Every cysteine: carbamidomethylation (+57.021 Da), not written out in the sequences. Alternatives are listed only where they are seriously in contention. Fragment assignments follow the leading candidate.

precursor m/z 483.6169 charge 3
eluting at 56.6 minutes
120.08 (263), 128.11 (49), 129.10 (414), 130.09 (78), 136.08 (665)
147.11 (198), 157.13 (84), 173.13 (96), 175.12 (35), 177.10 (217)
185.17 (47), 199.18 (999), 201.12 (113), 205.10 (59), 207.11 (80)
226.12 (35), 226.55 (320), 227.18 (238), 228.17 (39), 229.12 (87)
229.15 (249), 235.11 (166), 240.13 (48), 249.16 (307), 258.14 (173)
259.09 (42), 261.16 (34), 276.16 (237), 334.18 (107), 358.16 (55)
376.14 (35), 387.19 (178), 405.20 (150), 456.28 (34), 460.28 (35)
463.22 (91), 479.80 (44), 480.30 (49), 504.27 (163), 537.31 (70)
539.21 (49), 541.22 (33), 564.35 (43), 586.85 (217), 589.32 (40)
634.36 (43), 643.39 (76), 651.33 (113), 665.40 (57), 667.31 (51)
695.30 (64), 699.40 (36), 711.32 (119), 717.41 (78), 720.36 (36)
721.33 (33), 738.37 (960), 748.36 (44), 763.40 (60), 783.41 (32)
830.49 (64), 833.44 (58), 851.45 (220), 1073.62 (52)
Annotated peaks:
136.08	imm. Y
129.10	y1-H2O
249.16	a2
276.16	y2
586.85	y10^2
147.11	y1
258.14	y2-H2O
130.09	y1-NH3
717.41	y6
643.39	y11^2
537.31	y9^2
830.49	y7
1073.62	y9
480.30	y8^2+i
479.80	y8^2
589.32	y5
699.40	y6-H2O
460.28	y4
456.28	int. IVDK
First choice: YIVDKLKELAEK
Match confidence: 99%
Alternatives: none in contention
Calculated mass: 1447.8286 Da; Precursor error: +0.2 ppm; Share of listed intensity explained: 32%; Backbone bonds with an ion: 10 of 11; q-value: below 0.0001; From protein: Peptidase family protein (Ferpe_1936, H9UEP2); Species: Fervidobacterium pennivorans; Observed mass: 1447.829 Da
Probably mixed in: LLSFVEEK/2 at m/z 482.77, with b2 227.18, y3 405.20, y4 504.27, y5 651.33, y6 738.37, y7 851.45

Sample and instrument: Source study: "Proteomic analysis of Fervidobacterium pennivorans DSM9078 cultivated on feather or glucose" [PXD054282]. The biological material was derived from Fervidobacterium pennivorans DSM 9078. Conditions of this sample: strain: DSM 9078; genome: CP003260. The proteins underwent trypsin digestion. Which instrument? Orbitrap Exploris 480.